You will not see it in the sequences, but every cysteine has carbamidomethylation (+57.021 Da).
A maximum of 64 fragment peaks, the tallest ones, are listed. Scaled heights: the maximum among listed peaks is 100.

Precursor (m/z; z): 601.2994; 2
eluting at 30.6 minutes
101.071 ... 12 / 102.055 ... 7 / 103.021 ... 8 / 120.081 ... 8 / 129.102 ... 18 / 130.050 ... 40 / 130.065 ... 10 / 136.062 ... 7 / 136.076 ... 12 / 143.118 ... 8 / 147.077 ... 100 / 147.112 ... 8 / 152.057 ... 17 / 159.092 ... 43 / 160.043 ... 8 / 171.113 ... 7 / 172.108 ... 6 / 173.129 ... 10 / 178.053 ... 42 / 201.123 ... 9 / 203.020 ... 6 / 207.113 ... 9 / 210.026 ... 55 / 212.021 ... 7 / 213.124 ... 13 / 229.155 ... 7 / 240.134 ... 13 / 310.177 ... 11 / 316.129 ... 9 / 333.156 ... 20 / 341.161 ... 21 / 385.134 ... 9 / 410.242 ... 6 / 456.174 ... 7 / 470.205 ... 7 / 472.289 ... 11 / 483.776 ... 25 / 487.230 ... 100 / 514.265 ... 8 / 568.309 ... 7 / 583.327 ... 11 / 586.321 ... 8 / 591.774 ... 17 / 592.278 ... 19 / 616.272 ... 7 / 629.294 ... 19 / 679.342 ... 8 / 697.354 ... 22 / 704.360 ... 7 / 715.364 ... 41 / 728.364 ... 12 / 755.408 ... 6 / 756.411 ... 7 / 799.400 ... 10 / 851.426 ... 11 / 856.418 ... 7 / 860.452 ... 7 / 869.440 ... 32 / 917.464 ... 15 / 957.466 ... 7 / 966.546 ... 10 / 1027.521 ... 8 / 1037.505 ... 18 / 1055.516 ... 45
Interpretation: EKGLSAEPGWQ
How sure: moderate, 80%
Measured neutral mass: 1200.584 Da
Interpreted peaks: 147.077 = y1, 333.156 = y2, 487.230 = y4, 616.272 = y5, 586.321 = b6, 715.364 = b7, 869.440 = b9, 1055.516 = b10, 130.050 = y1-17, 316.129 = y2-17, 470.205 = y4-17, 240.134 = b2-18, 410.242 = b4-18, 568.309 = b6-18, 697.354 = b7-18, 851.426 = b9-18, 1037.505 = b10-18, 102.055 = a1, 1027.521 = a10, 143.118 = internal-GL-28, 171.113 = internal-GL, 173.129 = internal-LS-28, 201.123 = internal-LS, 341.161 = internal-PGW, 101.071 = immonium Q, 159.092 = immonium W

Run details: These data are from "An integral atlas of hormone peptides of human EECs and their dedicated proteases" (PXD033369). Sample species: Homo sapiens. Conditions of this sample: genotype: wild type. The digest was prepared with trypsin. Instrument for these spectra: Orbitrap Exploris 480.